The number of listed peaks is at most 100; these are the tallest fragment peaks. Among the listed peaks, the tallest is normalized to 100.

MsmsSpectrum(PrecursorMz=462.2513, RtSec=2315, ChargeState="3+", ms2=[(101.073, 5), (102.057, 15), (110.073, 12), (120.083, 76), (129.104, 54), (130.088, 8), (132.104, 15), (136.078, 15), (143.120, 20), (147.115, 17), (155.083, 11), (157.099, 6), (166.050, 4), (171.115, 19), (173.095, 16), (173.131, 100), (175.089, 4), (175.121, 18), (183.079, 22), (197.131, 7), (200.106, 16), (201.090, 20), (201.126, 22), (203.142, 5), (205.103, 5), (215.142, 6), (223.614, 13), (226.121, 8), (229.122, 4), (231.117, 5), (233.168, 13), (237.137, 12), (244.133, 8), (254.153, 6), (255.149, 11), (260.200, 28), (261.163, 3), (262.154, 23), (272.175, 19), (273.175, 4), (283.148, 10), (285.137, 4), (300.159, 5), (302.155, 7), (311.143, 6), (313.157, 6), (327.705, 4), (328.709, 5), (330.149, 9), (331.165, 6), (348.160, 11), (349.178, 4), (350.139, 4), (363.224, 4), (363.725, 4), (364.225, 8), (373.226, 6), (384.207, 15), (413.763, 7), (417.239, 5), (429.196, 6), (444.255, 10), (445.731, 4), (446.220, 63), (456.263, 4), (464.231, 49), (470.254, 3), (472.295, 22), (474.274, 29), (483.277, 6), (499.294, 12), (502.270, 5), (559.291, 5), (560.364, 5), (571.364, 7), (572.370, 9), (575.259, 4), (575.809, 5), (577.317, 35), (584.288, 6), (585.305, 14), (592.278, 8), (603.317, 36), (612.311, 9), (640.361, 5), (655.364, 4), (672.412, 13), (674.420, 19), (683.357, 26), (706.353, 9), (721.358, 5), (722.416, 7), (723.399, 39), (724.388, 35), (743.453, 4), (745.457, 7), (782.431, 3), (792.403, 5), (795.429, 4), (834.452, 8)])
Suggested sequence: VHFVEAVETTPR
Conf.: 0.99
Error: +12.6 ppm
Matched intensity: 23%
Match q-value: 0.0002
Precursor neutral mass: 1383.732 Da
Residues whose order the peaks leave open: V1-H2, E5-A6
Matched peaks: imm(F) = 120.083, y5 = 603.317, y4 = 474.274, b6 = 683.357, y2 = 272.175, y1 = 175.121, b3 = 384.207, imm(E) = 102.057, y5-18 = 585.305, b2 = 237.137, imm(H) = 110.073, y2-17 = 255.149, b4 = 483.277, y3 = 373.226, internal-VEA = 300.159, a6 = 655.364, y4-18 = 456.263, b7 = 782.431

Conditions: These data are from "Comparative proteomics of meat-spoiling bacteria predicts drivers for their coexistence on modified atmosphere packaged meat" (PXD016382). Recorded for this sample: material: bacterial cells; medium: meat simulation medium; time: exponential growth phase. Proteolytic enzyme: trypsin. Fragmentation was carried out by HCD, with Q Exactive HF-X as the instrument.